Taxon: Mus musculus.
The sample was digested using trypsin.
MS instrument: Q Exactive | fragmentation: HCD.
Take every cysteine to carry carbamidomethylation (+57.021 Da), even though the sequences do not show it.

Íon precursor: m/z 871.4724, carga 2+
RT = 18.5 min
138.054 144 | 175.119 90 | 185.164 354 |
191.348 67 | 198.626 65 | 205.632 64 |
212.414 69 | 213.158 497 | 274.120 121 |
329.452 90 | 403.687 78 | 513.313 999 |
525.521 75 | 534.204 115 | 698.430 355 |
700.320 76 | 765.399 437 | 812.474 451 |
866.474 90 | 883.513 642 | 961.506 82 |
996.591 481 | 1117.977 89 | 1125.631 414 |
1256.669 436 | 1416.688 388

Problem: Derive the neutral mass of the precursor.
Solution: With 1.00728 as the proton mass, (m/z − 1.00728) × 2 = 1740.930 Da.

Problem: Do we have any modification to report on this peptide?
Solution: No, none.

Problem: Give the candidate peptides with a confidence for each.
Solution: LVLCMELANGKPQIR (very strong, 99%)

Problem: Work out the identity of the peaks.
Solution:
m/z 175.119: y1
m/z 513.313: y4
m/z 698.430: y6
m/z 812.474: y7
m/z 883.513: y8
m/z 996.591: y9
m/z 1125.631: y10
m/z 1256.669: y11
m/z 1416.688: y12
m/z 765.399: y13++
m/z 213.158: b2
m/z 866.474: y8-NH3
m/z 185.164: a2
m/z 274.120: LC internal
m/z 534.204: LCME internal